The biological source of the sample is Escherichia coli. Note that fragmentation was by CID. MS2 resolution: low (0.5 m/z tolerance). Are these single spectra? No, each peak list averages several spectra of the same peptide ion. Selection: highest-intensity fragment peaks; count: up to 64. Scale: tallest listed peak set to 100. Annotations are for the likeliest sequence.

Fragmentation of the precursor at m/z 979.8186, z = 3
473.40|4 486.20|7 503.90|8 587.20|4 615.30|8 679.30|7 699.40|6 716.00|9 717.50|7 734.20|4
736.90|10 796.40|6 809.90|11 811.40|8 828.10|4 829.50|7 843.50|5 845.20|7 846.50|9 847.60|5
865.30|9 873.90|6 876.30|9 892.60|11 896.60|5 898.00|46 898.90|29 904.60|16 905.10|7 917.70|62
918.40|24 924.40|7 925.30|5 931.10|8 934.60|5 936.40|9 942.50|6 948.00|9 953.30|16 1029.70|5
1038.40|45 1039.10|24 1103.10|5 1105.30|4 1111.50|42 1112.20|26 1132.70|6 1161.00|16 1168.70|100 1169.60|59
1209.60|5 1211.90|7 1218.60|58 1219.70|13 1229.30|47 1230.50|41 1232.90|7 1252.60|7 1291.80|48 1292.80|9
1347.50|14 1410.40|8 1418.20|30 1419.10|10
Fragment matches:
y5+ 473.40
y11+ 1132.70
y12+ +P 1229.30
y12++ 615.30
y13++ +K 679.30
y15++ +FN 809.90
y16++ +Q 873.90
y17++ +S 917.70
y19++ +LQ 1038.40
y21++ +NF 1168.70
y22++ +V 1218.60
y23++ +M[Oxidation] 1291.80
b4-NH3+ 486.20
b19++ or y20++ 1111.50
y12+ 13C 1230.50
Best match: LNQM[Oxidation]VNFLQSQFNKPSAEEQDAAALK
Confidence: secure, 99%
Modifications: oxidation on M4; Formula: C127H201N35O43S; Bonds covered: 11 of 25; Protein match: GTP pyrophosphokinase (relA, P0AG20)